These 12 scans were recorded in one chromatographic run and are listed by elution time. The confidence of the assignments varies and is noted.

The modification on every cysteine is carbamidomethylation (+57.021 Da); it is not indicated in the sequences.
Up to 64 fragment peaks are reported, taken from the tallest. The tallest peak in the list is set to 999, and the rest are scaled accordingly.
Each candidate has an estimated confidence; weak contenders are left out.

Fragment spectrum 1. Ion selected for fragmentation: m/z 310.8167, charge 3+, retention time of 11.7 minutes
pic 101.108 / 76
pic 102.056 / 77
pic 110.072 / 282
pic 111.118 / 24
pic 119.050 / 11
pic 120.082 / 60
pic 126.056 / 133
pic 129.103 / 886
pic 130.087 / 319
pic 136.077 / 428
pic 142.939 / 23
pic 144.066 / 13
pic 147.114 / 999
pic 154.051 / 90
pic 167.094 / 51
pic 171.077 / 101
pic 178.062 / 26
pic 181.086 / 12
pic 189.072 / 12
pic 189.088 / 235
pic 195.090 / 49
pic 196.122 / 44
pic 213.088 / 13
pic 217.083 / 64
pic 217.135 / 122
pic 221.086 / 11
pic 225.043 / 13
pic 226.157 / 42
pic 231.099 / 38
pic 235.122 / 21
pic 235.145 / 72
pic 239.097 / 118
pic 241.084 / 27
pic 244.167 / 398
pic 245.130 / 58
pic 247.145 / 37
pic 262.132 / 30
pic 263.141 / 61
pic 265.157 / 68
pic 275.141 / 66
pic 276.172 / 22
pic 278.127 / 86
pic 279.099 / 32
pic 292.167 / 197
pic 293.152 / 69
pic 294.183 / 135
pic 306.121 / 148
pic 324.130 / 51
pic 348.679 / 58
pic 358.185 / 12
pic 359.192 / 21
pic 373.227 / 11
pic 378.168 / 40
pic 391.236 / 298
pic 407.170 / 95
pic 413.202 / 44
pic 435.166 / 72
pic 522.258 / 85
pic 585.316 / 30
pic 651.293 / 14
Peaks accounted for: y1 +K = 147.114 | y2 +F = 294.183 | y3 +P = 391.236 | y3²⁺ = 196.122 | y5 +GH = 585.316 | b2 +TD = 217.083 | y1-H2O = 129.103 | y1-NH3 = 130.087 | y2-H2O = 276.172 | y3-H2O = 373.227 | y6-H2O²⁺ = 348.679 | a2 = 189.088 | int EGH-H2O = 306.121 | int EGH = 324.130 | immonium K = 101.108 | immonium E = 102.056 | immonium H = 110.072 | immonium F = 120.082
Ranked matches:
  TDEGHPFK	60%
  SEEGHPFK	15%

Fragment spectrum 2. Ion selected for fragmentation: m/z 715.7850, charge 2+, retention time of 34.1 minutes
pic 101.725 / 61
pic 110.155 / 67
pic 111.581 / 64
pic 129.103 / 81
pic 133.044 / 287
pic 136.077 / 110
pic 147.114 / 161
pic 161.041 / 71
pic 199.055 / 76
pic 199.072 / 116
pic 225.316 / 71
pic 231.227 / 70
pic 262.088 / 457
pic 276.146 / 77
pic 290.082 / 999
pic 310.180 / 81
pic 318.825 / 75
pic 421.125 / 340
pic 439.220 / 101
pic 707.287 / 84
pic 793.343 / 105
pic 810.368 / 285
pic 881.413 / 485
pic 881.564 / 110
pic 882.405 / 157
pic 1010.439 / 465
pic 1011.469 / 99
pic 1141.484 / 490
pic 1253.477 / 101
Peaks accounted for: y1 +K = 147.114 | y2 +Y = 310.180 | y3 +E = 439.220 | y6 +QNQ(deam) = 810.368 | y7 +A = 881.413 | y8 +E = 1010.439 | y9 +M = 1141.484 | b2 +CE = 290.082 | b3 +M = 421.125 | y1-H2O = 129.103 | y6-NH3 = 793.343 | y10-NH3 = 1253.477 | a1 = 133.044 | a2 = 262.088 | precursor-NH3²⁺ = 707.287 | immonium Y = 136.077
Ranked matches:
  CEMEAQNQ(deam)EYK	45%
  CEMEAQN(deam)QEYK	40%
  CEMEAQ(deam)NQEYK	10%

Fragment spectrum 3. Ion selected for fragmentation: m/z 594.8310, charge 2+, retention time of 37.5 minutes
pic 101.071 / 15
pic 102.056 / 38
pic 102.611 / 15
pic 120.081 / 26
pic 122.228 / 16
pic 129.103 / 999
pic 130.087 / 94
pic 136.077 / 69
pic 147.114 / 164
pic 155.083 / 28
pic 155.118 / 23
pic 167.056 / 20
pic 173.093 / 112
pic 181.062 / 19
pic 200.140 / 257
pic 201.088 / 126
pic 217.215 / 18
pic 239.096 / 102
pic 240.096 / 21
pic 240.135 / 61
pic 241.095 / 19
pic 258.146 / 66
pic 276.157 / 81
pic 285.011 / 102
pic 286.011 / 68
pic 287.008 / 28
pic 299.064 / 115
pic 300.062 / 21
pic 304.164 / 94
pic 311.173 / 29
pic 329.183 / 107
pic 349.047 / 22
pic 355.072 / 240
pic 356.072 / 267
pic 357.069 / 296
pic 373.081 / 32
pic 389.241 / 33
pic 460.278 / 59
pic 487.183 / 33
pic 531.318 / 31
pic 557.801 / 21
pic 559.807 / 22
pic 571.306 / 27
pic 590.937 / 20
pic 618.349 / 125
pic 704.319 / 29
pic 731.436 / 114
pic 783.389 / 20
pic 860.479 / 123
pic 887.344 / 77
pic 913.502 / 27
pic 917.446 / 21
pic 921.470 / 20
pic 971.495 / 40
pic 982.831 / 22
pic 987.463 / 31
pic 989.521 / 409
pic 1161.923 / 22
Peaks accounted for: y1 +K = 147.114 | y2 +E = 276.157 | y3 +L = 389.241 | y4 +A = 460.278 | y5 +A = 531.318 | y6 +S = 618.349 | y7 +L = 731.436 | y8 +E = 860.479 | y9 +E = 989.521 | b2 +AK = 200.140 | b3 +E = 329.183 | b5 +EL = 571.306 | b9 = 913.502 | y1-H2O = 129.103 | y1-NH3 = 130.087 | y2-H2O = 258.146 | b3-H2O = 311.173 | b8-NH3 = 783.389 | immonium E = 102.056
Ranked matches:
  AKEELSAALEK	99%
Formula: C51H89N13O19 | Calculated monoisotopic mass: 1187.6398 Da

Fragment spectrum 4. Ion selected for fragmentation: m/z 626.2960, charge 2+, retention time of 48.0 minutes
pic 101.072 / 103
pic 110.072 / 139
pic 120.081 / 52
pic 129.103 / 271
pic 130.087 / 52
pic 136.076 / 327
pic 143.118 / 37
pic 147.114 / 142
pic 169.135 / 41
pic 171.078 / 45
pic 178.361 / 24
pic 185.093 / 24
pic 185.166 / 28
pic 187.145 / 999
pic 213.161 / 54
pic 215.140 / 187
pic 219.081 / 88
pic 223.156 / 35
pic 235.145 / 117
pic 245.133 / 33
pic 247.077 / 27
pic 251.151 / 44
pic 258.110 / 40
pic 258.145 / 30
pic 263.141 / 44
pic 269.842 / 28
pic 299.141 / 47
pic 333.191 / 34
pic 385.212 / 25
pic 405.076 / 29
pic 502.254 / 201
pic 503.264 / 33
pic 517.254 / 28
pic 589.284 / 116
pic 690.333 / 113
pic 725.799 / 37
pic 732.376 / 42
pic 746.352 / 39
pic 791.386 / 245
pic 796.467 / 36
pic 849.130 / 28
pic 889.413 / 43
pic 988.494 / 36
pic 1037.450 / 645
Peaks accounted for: y1 +K = 147.114 | y4 +PEE = 502.254 | y5 +S = 589.284 | y6 +T = 690.333 | y7 +T = 791.386 | y9 +N(deam)M = 1037.450 | b2 +TL = 215.140 | y1-H2O = 129.103 | y1-NH3 = 130.087 | y2-H2O = 258.145 | a2 = 187.145 | int SP = 185.093 | int N(deam)M-CO = 219.081 | int N(deam)M = 247.077
Ranked matches:
  TLN(deam)MTTSPEEK	99%
Formula: C51H86N12O22S | Calculated monoisotopic mass: 1250.5700 Da

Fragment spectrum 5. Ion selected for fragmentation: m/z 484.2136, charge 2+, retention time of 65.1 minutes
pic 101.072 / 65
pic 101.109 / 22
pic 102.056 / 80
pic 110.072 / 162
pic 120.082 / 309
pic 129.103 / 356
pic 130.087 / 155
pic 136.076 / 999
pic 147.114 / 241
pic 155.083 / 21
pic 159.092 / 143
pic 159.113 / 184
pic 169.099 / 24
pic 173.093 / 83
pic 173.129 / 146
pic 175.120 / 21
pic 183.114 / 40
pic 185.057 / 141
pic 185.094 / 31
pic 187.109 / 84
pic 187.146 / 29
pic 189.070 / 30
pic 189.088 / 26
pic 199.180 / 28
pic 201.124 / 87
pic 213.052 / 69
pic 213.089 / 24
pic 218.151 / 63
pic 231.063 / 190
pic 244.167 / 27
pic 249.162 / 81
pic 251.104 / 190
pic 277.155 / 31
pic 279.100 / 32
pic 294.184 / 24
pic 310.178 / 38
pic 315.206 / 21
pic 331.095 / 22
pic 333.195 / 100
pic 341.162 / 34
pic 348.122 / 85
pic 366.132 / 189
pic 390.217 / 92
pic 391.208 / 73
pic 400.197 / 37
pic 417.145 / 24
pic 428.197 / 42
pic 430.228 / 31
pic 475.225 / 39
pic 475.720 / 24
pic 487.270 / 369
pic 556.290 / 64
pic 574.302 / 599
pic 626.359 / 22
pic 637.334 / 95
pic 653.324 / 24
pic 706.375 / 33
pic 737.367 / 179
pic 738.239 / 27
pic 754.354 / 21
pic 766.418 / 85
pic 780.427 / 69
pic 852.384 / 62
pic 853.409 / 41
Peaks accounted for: y1 +K = 147.114 | y2 +W = 333.195 | y3 +G = 390.217 | y4 +P = 487.270 | y5 +S = 574.302 | y6 +Y = 737.367 | b2 +DN(deam) = 231.063 | y1-H2O = 129.103 | y1-NH3 = 130.087 | y5-H2O = 556.290 | b2-H2O = 213.052 | a3 = 366.132 | int PG = 155.083 | int SP = 185.094 | int YS = 251.104 | int N(deam)Y = 279.100 | int PGW = 341.162 | int SPGW = 428.197 | immonium K = 101.109 | immonium Y = 136.076 | immonium W = 159.092
Ranked matches:
  DN(deam)YSPGWK	99%
Formula: C44H58N10O15 | Calculated monoisotopic mass: 966.4083 Da

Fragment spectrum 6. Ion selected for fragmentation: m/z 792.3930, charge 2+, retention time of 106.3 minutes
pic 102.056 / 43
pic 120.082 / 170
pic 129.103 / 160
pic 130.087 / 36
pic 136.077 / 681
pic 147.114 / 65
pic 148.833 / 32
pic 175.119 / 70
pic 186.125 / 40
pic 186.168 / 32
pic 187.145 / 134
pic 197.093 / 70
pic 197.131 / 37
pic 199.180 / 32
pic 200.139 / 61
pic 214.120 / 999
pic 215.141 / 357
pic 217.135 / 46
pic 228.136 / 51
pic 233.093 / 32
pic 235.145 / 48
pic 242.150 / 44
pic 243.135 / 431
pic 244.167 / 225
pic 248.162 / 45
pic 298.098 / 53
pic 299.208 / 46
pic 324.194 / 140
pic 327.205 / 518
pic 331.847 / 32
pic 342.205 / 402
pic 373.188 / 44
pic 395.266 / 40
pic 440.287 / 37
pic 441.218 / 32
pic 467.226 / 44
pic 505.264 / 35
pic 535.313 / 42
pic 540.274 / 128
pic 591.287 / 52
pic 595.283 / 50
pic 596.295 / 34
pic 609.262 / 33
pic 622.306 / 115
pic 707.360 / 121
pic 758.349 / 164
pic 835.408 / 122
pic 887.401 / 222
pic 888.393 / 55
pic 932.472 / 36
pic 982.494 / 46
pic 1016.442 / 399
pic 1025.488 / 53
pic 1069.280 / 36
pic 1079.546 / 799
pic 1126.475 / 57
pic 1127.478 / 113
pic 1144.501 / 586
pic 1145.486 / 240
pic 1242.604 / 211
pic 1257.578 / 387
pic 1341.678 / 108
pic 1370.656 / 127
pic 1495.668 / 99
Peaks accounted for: y1 +R = 175.119 | y3 +EY = 467.226 | y4 +Q = 595.283 | y5 +Y = 758.349 | y6 +E = 887.401 | y7 +E = 1016.442 | y8 +Q = 1144.501 | y9 +I = 1257.578 | y10 +I = 1370.656 | b2 +VN = 214.120 | b3 +I = 327.205 | b4 +I = 440.287 | y8-H2O = 1126.475 | y8-NH3 = 1127.478 | b2-NH3 = 197.093 | a2 = 186.125 | a3 = 299.208 | int NI-CO = 200.139 | int NI = 228.136 | int IQ = 242.150 | immonium E = 102.056 | immonium Y = 136.077
Ranked matches:
  VNIIQEEYQEYR	99%
Formula: C70H106N18O24 | Calculated monoisotopic mass: 1582.7627 Da

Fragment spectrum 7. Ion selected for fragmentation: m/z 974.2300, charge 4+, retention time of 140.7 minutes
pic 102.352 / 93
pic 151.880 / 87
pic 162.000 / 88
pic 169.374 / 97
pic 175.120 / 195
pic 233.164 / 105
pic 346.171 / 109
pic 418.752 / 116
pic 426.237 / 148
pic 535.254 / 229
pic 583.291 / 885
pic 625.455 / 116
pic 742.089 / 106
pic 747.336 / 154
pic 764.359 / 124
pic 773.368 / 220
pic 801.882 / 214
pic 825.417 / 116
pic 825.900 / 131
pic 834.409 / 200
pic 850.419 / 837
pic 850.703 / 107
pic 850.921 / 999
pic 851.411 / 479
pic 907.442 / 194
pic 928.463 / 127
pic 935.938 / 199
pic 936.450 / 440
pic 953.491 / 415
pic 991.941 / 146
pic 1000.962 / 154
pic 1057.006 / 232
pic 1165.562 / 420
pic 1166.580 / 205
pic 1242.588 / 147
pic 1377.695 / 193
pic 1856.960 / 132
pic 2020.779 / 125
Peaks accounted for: y1 +R = 175.120 | y9 = 953.491 | y11 +PD = 1165.562 | y11²⁺ = 583.291 | y15²⁺ = 773.368 | y16²⁺ +G = 801.882 | y17²⁺ +P = 850.419 | y18²⁺ +N = 907.442 | y19²⁺ +G = 935.938 | y21²⁺ +LE = 1057.006 | b9 = 928.463 | b12 +AEN = 1242.588 | b16²⁺ = 834.409 | y9-NH3 = 936.450 | y15-H2O²⁺ = 764.359 | y20-NH3²⁺ = 991.941 | b16-NH3²⁺ = 825.900 | int PSIQ = 426.237 | int PGPPAD = 535.254 | y17²⁺ M+1 = 850.921
Ranked matches:
  SEGTFGIHVAENPSIQLLEGNPGPPADPDGGPRPQADR as its M+1 isotope	70%
  SEGTFGIHVAENPSIQLLEGN(deam)PGPPADPDGGPRPQADR	10%
  SEGTFGIHVAENPSIQ(deam)LLEGNPGPPADPDGGPRPQADR	5%

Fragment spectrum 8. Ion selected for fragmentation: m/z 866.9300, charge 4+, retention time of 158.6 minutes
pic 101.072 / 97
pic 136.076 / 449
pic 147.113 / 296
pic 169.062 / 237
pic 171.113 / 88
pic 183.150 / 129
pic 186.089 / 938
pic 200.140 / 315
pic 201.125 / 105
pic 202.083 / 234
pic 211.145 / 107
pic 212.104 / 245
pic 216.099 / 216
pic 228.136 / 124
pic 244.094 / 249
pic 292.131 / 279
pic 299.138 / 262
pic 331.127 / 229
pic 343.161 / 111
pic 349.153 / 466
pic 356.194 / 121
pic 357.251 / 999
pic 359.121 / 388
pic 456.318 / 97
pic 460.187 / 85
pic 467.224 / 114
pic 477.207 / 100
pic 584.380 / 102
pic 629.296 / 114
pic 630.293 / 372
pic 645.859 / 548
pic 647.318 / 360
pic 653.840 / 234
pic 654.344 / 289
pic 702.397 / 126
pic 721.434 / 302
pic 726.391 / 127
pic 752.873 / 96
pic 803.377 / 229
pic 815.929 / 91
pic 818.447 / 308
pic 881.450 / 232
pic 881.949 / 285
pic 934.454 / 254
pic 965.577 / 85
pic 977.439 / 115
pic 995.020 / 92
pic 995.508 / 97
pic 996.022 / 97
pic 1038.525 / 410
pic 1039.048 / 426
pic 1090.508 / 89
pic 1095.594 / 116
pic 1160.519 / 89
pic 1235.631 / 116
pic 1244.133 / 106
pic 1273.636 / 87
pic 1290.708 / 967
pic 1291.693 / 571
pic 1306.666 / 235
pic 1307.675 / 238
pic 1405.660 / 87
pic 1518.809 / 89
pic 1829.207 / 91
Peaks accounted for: y1 +K = 147.113 | y3 +PI = 357.251 | y4 +V = 456.318 | y5 +Q = 584.380 | y6 +H = 721.434 | y8 +MI = 965.577 | y11 +PNN = 1290.708 | y11²⁺ = 645.859 | y12²⁺ +L = 702.397 | y13 +D = 1518.809 | y15²⁺ +DQ = 881.450 | y17²⁺ +NL = 995.020 | y18²⁺ +S = 1038.525 | b2 +GQ = 186.089 | b3 +Y = 349.153 | b4 +Q = 477.207 | b6 +GL = 647.318 | b9 +SQD = 977.439 | y22-H2O²⁺ = 1235.631 | b2-NH3 = 169.062 | b4-NH3 = 460.187 | b6-H2O = 629.296 | b6-NH3 = 630.293 | int GL = 171.113 | int LP-CO = 183.150 | int NL-CO = 200.140 | int LS = 201.125 | int SN = 202.083 | int LP = 211.145 | int PN = 212.104 | int SQ = 216.099 | int NL = 228.136 | int QD = 244.094 | int QY = 292.131 | int SQD = 331.127 | int NLD = 343.161 | int DQD = 359.121 | immonium Q = 101.072 | immonium Y = 136.076 | y15²⁺ M+1 = 881.949
Ranked matches:
  GQYQGLSQDPN(deam)SLSNLDQDLPNNMIHQVPIK	65%
  GQYQGLSQDPNSLSNLDQDLPNNMIHQVPIK as its M+1 isotope	15%
  GQYQGLSQ(deam)DPNSLSNLDQDLPNNMIHQVPIK	10%

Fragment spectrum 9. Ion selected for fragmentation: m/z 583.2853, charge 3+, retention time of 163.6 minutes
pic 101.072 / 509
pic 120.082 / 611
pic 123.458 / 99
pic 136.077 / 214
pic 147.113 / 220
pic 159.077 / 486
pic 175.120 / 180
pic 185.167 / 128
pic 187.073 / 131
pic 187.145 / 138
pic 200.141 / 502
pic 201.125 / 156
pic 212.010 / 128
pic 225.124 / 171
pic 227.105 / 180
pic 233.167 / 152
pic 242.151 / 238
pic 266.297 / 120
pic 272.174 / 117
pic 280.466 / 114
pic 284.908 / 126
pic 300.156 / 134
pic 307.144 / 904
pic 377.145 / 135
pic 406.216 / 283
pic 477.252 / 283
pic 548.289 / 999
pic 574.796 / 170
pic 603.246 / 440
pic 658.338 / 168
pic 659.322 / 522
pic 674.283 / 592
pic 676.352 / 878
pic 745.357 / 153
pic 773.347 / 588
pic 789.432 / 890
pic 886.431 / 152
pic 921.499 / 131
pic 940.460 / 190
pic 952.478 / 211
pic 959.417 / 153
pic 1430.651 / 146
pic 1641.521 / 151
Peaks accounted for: y1 +K = 147.113 | y2 +C = 307.144 | y3 +V = 406.216 | y4 +A = 477.252 | y5 +A = 548.289 | y6 +Q = 676.352 | y7 +L = 789.432 | b2 +DA = 187.073 | b7 = 674.283 | b10 +DAV = 959.417 | y6-NH3 = 659.322 | a2 = 159.077 | int PE = 227.105 | int LQ = 242.151 | int GGFD = 377.145 | int PEGGFD = 603.246 | immonium Q = 101.072 | immonium F = 120.082
Ranked matches:
  DAPEGGFDAVLQAAVCK	99%
Formula: C75H118N20O26S | Calculated monoisotopic mass: 1746.8247 Da

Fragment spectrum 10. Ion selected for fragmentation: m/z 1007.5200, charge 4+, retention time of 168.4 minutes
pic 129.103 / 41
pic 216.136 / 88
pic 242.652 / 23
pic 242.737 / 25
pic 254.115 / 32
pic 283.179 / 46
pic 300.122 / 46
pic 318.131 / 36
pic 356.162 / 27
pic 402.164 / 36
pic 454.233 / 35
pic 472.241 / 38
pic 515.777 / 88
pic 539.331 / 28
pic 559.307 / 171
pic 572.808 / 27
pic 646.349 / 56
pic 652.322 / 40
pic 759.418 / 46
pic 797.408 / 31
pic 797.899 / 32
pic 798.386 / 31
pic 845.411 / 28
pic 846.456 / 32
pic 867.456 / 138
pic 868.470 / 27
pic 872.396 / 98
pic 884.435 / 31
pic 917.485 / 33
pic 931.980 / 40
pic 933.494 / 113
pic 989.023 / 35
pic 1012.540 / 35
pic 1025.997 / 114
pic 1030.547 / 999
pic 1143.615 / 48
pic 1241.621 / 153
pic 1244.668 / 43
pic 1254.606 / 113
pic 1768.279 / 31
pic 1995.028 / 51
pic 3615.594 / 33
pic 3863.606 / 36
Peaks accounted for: y5 = 559.307 | y6 +S = 646.349 | y7 +L = 759.418 | y8 +S = 846.456 | y9 +S = 933.494 | y10 +P = 1030.547 | y10²⁺ = 515.777 | y11 +L = 1143.615 | y12 +T = 1244.668 | b2 +SK = 216.136 | b8 = 867.456 | b14²⁺ = 797.899 | b18 = 1995.028 | y1-H2O = 129.103 | y10-H2O = 1012.540 | b15-H2O²⁺ = 845.411 | int TSE-H2O = 300.122 | int TSE = 318.131 | int PSSTV = 472.241
Ranked matches:
  SKPSEPIQPVN(deam)TWEISSLPSSTVTSETLPSSLSPSVEK	80%
  SKPSEPIQPVNTWEISSLPSSTVTSETLPSSLSPSVEK as its M+1 isotope	10%

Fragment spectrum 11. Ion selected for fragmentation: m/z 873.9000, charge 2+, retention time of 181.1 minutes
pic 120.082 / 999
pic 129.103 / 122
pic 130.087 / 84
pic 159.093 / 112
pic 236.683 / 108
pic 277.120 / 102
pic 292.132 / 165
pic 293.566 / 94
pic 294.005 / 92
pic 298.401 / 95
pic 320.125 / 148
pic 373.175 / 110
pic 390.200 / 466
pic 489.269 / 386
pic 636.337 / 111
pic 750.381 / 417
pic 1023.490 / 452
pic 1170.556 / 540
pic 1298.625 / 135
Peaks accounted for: y3 +NEK = 390.200 | y4 +V = 489.269 | y5 +F = 636.337 | y6 +N = 750.381 | y8 +CI = 1023.490 | y9 +F = 1170.556 | y10 +Q = 1298.625 | b3 +N(deam)GF = 320.125 | y1-H2O = 129.103 | y1-NH3 = 130.087 | y3-NH3 = 373.175 | a3 = 292.132 | int FE = 277.120 | immonium F = 120.082
Ranked matches:
  N(deam)GFEQFCINFVNEK	99%
Formula: C78H111N19O25S | Calculated monoisotopic mass: 1745.7719 Da

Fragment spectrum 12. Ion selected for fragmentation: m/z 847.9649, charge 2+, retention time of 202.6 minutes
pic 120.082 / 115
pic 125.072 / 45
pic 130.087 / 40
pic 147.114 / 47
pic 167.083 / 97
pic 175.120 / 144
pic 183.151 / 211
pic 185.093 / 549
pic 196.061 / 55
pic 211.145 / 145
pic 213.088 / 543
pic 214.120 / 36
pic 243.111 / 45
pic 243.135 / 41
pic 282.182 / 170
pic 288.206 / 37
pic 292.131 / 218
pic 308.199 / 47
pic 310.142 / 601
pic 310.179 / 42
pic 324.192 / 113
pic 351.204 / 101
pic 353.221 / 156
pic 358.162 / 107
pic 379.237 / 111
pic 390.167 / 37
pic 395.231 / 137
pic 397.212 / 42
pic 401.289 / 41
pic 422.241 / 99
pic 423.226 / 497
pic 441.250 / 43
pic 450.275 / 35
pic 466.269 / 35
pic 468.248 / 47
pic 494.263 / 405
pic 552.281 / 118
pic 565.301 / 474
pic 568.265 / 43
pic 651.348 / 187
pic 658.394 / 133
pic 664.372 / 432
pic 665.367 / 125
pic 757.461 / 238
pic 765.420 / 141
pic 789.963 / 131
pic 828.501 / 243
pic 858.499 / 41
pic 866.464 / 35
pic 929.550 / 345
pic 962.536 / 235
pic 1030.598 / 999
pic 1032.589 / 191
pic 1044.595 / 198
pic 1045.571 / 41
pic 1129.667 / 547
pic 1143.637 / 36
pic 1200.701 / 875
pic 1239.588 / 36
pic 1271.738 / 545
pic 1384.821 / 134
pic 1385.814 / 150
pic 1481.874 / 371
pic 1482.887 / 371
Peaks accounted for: y1 +R = 175.120 | y2 +L = 288.206 | y3 +L = 401.289 | y5 +QE = 658.394 | y6 +V = 757.461 | y7 +A = 828.501 | y8 +T = 929.550 | y9 +T = 1030.598 | y10 +V = 1129.667 | y11 +A = 1200.701 | y12 +A = 1271.738 | y13 +L = 1384.821 | y14 +P = 1481.874 | y15²⁺ +P = 789.963 | b2 +DP = 213.088 | b3 +P = 310.142 | b4 +L = 423.226 | b5 +A = 494.263 | b6 +A = 565.301 | b7 +V = 664.372 | b8 +T = 765.420 | b9 +T = 866.464 | b3-H2O = 292.131 | a2 = 185.093 | a4 = 395.231 | a5 = 466.269 | int PL-CO = 183.151 | int PL = 211.145 | int EL = 243.135 | int PLA = 282.182 | int PPL = 308.199 | int PLAA = 353.221 | int PPLA = 379.237 | int PPLAA = 450.275 | y13 M+1 = 1385.814 | y14 M+1 = 1482.887
Ranked matches:
  DPPLAAVTTAVQELLR as its M+1 isotope	90%
Formula: C75H128N20O24 | Calculated monoisotopic mass: 1692.9410 Da

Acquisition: The specimen is from Homo sapiens. Conditions of this sample: material: cell line. The enzyme used for digestion was trypsin. Fragmentation type: HCD.